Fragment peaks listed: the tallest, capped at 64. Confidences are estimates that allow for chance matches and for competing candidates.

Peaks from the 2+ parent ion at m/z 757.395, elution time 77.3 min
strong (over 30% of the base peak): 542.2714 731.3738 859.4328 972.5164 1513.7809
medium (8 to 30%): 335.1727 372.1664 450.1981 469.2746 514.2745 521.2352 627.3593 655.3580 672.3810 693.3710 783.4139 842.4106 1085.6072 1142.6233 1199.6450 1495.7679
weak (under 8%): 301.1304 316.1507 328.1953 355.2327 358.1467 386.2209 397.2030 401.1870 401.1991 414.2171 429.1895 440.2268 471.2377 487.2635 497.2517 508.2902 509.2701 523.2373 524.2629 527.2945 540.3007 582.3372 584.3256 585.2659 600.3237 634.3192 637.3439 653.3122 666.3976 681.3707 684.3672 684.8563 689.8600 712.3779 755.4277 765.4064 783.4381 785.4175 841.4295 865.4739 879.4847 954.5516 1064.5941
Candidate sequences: {"AGWGGLLQPLADGMK": "99%"}
Bonds covered: 11 of 14
Source protein: NADH-quinone oxidoreductase subunit H (nuoH, A5FKK0)
Protein's organism: Flavobacterium johnsoniae
Observed mass: 1512.775 Da
Stretches of unproven order: A1-G2, G13-K15
Interpreted peaks:
* 301.1304 = int GWG
* 335.1727 = y3
* 355.2327 = int LLQ
* 372.1664 = b4
* 429.1895 = b5
* 450.1981 = y4
* 514.2745 = a6
* 521.2352 = y5
* 524.2629 = b6-H2O
* 542.2714 = b6
* 585.2659 = int PLADGM
* 600.3237 = y12++
* 627.3593 = a7
* 634.3192 = y6
* 637.3439 = b7-H2O
* 655.3580 = b7
* 684.3672 = y13-H2O++
* 684.8563 = y13-NH3++
* 693.3710 = y13++
* 731.3738 = y7
* 765.4064 = b8-H2O
* 783.4139 = b8
* 841.4295 = y8-H2O
* 842.4106 = y8-NH3
* 859.4328 = y8
* 972.5164 = y9
* 1064.5941 = b11
* 1085.6072 = y10
* 1142.6233 = y11
* 1199.6450 = y12
* 1513.7809 = parent

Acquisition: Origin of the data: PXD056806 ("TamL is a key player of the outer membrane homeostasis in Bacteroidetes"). Source organism: Flavobacterium johnsoniae. Conditions of this sample: medium: CYE medium. Digestion: trypsin. For these measurements the instrument was timsTOF Pro.